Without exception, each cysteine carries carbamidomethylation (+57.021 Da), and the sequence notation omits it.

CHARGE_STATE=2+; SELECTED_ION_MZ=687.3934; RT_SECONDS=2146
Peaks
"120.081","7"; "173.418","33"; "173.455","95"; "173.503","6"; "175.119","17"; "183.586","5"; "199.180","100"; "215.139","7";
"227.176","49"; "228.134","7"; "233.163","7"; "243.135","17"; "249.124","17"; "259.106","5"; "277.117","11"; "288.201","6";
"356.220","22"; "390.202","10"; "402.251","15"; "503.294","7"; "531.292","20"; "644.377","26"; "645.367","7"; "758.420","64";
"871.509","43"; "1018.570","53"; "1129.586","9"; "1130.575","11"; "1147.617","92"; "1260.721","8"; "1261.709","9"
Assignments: y1 +R 175.119, y2 +I 288.201, y3 +N 402.251, y4 +E 531.292, y5 +L 644.377, y6 +N 758.420, y7 +L 871.509, y8 +F 1018.570, y9 +E 1147.617, y10 +I 1260.721, b2 +II 227.176, b3 +E 356.220, b4 +F 503.294, y9-H2O 1129.586, y9-NH3 1130.575, a2 199.180, int. IE-CO 215.139, int. LN 228.134, int. IE 243.135, int. EF-CO 249.124, int. EF 277.117, int. IEF 390.202, immonium F 120.081
ID: IIEFLNLENIR, 99%
Theoretical neutral mass: 1372.7715 Da
Precursor error: +0.6 ppm
Source protein: Methyltransferase domain protein (HMPREF0397_0624, D5RBN9)
Position in protein: 93-103
Taxon: Fusobacterium nucleatum
Residues the ladder does not order: none

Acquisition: The sample originates from Fusobacterium nucleatum subsp. nucleatum ATCC 23726. Sample conditions: strain: ATCC 23726. The peptides result from digestion with trypsin. MS instrument: Orbitrap Fusion | fragmentation: HCD.